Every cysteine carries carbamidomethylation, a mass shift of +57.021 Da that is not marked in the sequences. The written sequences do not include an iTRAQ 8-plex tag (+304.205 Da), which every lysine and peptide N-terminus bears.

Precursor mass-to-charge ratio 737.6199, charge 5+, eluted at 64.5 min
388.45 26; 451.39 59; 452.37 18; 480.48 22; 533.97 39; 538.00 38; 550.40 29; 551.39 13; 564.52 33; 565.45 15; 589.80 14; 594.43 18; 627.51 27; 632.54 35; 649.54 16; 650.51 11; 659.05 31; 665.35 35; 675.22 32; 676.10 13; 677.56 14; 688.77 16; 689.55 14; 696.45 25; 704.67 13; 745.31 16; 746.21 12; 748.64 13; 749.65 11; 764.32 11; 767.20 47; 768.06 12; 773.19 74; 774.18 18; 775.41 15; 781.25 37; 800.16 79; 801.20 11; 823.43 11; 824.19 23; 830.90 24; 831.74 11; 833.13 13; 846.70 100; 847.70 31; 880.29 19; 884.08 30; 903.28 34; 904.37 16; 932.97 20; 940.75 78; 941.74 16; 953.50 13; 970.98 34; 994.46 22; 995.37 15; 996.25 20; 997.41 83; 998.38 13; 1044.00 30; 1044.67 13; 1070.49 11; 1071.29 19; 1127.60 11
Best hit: AFEEAEKNAPAIIFIDELDAIAPKR
Reliability: very strong
Other candidates: -
Calculated monoisotopic mass: 3683.0702 Da | Precursor error: -1.9 ppm | Explained intensity: 41% | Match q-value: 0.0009 | Source protein: Transitional endoplasmic reticulum ATPase (Vcp, P46462) | Protein positions: 289-313 | Measured neutral mass: 3683.063 Da | Order not shown by the fragments: A1-E4, A5-A9, P10-A11, I15-D16, A20-I21, A22-R25
Annotated peaks:
388.45 → y4^2+
480.48 → y6^2+ +AI
538.00 → y7^2+ +D
594.43 → y8^2+ +L
659.05 → y9^2+ +E
773.19 → y11^2+ +ID
846.70 → y12^2+ +F
903.28 → y13^2+ +I
1044.00 → y16^2+ +PAI
781.25 → b4
800.16 → b9^2+
884.08 → b11^2+ +PA
940.75 → b12^2+ +I
997.41 → b13^2+ +I

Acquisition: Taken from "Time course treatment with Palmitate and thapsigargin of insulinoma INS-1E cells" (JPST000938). Sample origin: Rattus rattus. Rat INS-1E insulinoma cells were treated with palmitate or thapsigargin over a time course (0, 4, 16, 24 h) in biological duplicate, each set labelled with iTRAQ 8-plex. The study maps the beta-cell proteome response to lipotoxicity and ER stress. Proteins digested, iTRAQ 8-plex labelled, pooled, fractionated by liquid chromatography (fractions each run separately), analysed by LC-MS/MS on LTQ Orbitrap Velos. The digest was prepared with trypsin. MS instrument: LTQ Orbitrap Velos | fragmentation: CID. Low-resolution MS/MS; allow 0.5 m/z on fragment masses.